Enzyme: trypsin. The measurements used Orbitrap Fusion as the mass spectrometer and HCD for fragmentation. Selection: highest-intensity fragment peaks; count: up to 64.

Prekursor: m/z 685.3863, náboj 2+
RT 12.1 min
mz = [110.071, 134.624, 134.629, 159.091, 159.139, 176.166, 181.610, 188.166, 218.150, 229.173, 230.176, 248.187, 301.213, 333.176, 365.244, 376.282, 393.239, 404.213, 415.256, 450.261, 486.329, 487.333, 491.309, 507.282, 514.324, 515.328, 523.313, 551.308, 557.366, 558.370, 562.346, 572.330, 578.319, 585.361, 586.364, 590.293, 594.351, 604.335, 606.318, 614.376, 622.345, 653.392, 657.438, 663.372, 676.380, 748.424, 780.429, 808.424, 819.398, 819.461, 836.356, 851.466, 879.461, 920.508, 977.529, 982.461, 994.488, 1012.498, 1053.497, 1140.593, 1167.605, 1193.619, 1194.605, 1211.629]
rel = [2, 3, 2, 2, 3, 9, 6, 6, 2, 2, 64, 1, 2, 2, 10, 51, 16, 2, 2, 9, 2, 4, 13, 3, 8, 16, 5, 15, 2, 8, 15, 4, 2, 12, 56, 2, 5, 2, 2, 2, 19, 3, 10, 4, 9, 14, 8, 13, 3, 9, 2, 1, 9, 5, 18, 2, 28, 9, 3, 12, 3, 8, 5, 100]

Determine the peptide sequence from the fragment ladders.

Converting the precursor at m/z 685.3863 (2+) to neutral mass gives 1368.758 Da.

y series, read from the C-terminus, beginning at water plus a proton (19.018):
y1 376.282: +357.264 = K(+229.16)
y2 491.309: +115.027 = D
y3 562.346: +71.037 = A
y4 748.424: +186.078 = W
y5 819.461: +71.037 = A
y6 920.508: +101.047 = T
y7 977.529: +57.021 = G
The gap from the last y ion to the whole peptide (MH+) is 392.24, which corresponds to Y with the terminal +229.16

Series: b; read from: N-terminus; start: a proton (1.007):
b1 393.239: +392.232 = Y with the terminal +229.16
b2 450.261: +57.022 = G
b3 551.308: +101.047 = T
b4 622.345: +71.037 = A
b5 808.424: +186.079 = W
b6 879.461: +71.037 = A
b7 994.488: +115.027 = D
From the final b ion to the full peptide (MH+, water subtracted): 357.27 = K(+229.16)

The peptide (tmt)-YGTAWADK(tmt) is the match, with a theoretical mass of 1368.744 Da.

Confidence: very high, 99%
Peak identities:
- imm W, 159.091
- a1, 365.244
- y1, 376.282
- b1, 393.239
- b2, 450.261
- y2, 491.309
- a3, 523.313
- b3, 551.308
- y3, 562.346
- a4, 594.351
- b4-H2O, 604.335
- b4, 622.345
- parent-H2O^2+, 676.380
- y4, 748.424
- a5, 780.429
- b5, 808.424
- y5, 819.461
- a6, 851.466
- b6, 879.461
- y6, 920.508
- y7, 977.529
- b7, 994.488